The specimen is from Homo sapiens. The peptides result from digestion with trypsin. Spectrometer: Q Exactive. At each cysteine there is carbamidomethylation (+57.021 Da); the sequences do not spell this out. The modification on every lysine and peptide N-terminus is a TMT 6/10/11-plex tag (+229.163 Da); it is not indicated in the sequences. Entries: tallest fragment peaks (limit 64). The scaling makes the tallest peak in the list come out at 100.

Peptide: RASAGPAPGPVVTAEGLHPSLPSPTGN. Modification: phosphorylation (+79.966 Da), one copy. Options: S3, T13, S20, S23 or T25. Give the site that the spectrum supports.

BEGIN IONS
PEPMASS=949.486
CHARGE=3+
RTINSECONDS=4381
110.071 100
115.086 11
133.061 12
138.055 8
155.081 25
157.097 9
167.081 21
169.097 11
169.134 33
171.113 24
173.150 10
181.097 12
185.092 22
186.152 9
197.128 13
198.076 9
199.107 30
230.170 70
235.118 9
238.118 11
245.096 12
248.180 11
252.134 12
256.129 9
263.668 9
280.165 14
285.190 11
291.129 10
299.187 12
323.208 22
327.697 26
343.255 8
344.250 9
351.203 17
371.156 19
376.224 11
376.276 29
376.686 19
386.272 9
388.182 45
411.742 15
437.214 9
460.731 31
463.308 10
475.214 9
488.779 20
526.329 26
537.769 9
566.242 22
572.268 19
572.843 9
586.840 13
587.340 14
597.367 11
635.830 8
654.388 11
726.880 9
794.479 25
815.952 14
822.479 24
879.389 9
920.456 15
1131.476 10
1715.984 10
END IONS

The modified site is S3, giving RAS(+79.97)AGPAPGPVVTAEGLHPSLPSPTGN. b(5) 2+ at 376.686, b(7) 2+ at 460.731 and b(7) at 920.456 can be explained by S3 but not by T13. Evidence: b(5) 2+ at 376.686, b(7) 2+ at 460.731 and b(7) at 920.456. Fits S3. Does not fit S20. The fragment evidence, b(5) 2+ at 376.686, b(7) 2+ at 460.731 and y(6) at 572.268, agrees with S3 but not with S23.

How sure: very high, 99%
Interpreted peaks: imm. H at 110.071, y(1) at 133.061, int. GP at 155.081, int. PS-CO at 157.097, int. PS-H2O at 167.081, int. PA at 169.097, int. PV-CO at 169.134, int. GL at 171.113, int. PT-H2O at 181.097, int. PS at 185.092, int. PV at 197.128, int. PT at 199.107, tag ion at 230.170, int. HP at 235.118, int. PTG-H2O at 238.118, int. PGP at 252.134, int. PTG at 256.129, b(3)-H3PO4 2+ at 263.668, y(3) at 291.129, b(4)-H3PO4 2+ at 299.187, b(5)-H3PO4 2+ at 327.697, int. PGPV at 351.203, y(4)-NH3 at 371.156, b(6)-H3PO4 2+ at 376.224, b(5) 2+ at 376.686, b(1) at 386.272, y(4) at 388.182, b(7)-H3PO4 2+ at 411.742, int. EGLH at 437.214, b(7) 2+ at 460.731, y(5) at 475.214, b(9)-H3PO4 2+ at 488.779, b(3)-H3PO4 at 526.329, b(9) 2+ at 537.769, y(6) at 572.268, b(11)-H3PO4 2+ at 586.840, b(11)-H3PO4 2+ isotope at 587.340, b(4)-H3PO4 at 597.367, b(11) 2+ at 635.830, b(5)-H3PO4 at 654.388, b(13)-H2O 2+ at 726.880, b(7)-H3PO4 at 822.479, b(7) at 920.456